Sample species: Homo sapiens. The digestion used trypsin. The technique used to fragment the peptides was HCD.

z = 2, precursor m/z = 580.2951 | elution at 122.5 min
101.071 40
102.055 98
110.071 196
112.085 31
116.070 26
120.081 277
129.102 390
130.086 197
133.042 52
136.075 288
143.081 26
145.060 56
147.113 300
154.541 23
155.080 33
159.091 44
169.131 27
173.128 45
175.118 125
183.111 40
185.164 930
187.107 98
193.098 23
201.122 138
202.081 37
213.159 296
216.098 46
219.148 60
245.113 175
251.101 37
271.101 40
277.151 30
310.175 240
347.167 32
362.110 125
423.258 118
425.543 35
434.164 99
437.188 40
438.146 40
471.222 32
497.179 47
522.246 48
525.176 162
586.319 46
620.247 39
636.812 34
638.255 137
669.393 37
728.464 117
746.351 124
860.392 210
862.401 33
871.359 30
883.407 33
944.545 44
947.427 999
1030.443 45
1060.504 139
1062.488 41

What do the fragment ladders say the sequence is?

The precursor ion (m/z 580.2951, charge 2+) has a neutral mass of 1158.576 Da.

y series, read from the C-terminus, starting from water plus a proton (19.018):
y1 147.113: +128.095 = K
y2 310.175: +163.062 = Y
y3 423.258: +113.083 = L/I
y4 586.319: +163.061 = Y
y5 746.351: +160.032 = C(+57.02)
y6 860.392: +114.041 = N
y7 947.427: +87.035 = S
y8 1060.504: +113.077 = L/I
Remaining mass between the last y ion and MH+: 99.08 = V

Matched peptide: VLSNC[Carbamidomethyl]YIYK. Calculated mass: 1158.574 Da. The masses do not tell L from I, so that choice is not read from the ladders.

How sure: 0.99
Explained peaks: 129.102 y(1)-H2O, 130.086 y(1)-NH3, 133.042 imm(C(cam)), 136.075 imm(Y), 147.113 y(1), 173.128 internal LS-CO, 183.111 internal LS-H2O, 185.164 a(2), 201.122 internal LS, 202.081 internal SN, 213.159 b(2), 277.151 internal YI, 310.175 y(2), 362.110 internal SNC[Carbamidomethyl], 423.258 y(3), 522.246 y(8)-NH3²⁺, 525.176 internal SNC[Carbamidomethyl]Y, 586.319 y(4), 746.351 y(5), 860.392 y(6), 947.427 y(7), 1060.504 y(8)